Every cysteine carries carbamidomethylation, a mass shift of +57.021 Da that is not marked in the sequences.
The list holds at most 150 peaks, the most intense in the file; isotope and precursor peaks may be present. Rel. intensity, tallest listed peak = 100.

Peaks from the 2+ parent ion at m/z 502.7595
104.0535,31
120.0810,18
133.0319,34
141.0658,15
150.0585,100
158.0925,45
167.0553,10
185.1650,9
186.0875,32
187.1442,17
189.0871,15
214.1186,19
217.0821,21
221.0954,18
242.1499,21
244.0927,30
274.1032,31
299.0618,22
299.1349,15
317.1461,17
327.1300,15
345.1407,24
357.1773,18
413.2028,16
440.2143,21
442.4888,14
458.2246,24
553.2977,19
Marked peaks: 104.0535 = immonium M | 150.0585 = y1 | 158.0925 = int(NA-CO) | 186.0875 = int(NA) | 189.0871 = a2 | 214.1186 = int(VN) | 217.0821 = b2 | 221.0954 = y2 | 242.1499 = int(GAL) | 244.0927 = int(DGA) | 274.1032 = b3 | 317.1461 = a4 | 327.1300 = b4-H2O | 345.1407 = b4 | 357.1773 = int(DGAL) | 440.2143 = b5-H2O | 458.2246 = b5 | 553.2977 = b6-H2O
Best match: TDGALLVNAM
Probability: 0.99
Formula: C42H73N11O15S
Calculated mass: 1003.5008 Da
Bonds covered: 6 of 9
Source protein: Serpin H1 (Serpinh1, P19324)
Residues: 194-203
Species: Mus musculus
Stretches of unproven order: T1-D2, L6-N8

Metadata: Taxon: Mus musculus. Sample conditions: material: plantaris tendon; genotype: wild type; treatment: mechanical overload; time: 14 days overload; extract: 4 M guanidine-HCl soluble fraction. Digestion protease: trypsin. The instrument used was Q Exactive.